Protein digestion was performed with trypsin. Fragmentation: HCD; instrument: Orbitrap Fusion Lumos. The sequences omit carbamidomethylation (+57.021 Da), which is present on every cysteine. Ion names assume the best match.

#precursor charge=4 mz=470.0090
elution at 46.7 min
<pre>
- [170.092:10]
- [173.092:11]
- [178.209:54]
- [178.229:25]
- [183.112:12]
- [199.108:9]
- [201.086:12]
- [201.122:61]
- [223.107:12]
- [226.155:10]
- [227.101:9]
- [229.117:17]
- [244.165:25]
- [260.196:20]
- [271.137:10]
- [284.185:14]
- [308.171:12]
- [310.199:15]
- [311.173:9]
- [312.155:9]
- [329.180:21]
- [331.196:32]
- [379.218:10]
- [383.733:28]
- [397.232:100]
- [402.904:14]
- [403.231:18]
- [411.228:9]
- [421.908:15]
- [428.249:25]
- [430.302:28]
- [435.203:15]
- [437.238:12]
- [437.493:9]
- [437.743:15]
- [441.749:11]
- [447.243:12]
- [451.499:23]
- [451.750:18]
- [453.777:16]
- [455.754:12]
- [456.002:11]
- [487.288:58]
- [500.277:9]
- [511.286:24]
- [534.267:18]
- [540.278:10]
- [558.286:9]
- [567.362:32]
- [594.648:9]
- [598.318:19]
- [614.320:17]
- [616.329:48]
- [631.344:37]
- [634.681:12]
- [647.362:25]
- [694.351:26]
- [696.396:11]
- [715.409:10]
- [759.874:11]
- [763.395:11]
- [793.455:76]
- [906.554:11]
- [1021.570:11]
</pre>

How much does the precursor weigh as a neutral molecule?
1876.007 Da, found by subtracting 1.00728 from the m/z and multiplying the difference by 4.

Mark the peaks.
183.11 → b2-NH3+
260.20 → y2+
284.19 → y5++
308.17 → int HAV
311.17 → b3-H2O+
312.16 → b3-NH3+
329.18 → b3+
397.23 → y7++
411.23 → b4-NH3+
421.91 → y10+++
428.25 → b4+
430.30 → y4+
453.78 → y8++
511.29 → y9++
534.27 → b9-NH3++
567.36 → y5+
614.32 → b6+
696.40 → y6+
759.87 → b13++
793.46 → y7+
906.55 → y8+
1021.57 → y9+

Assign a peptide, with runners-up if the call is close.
{"KAEVEGK[+114.0429]DLPEHAVLK": "very strong"}

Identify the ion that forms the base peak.
The ion y7++ gives the peak at m/z 397.232; it corresponds to the last 7 residues (PEHAVLK), charge 2+.

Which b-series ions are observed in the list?
b3, b4, b6 and b13.

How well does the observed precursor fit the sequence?
Against the calculated m/z of 470.0086, the error is +0.8 ppm.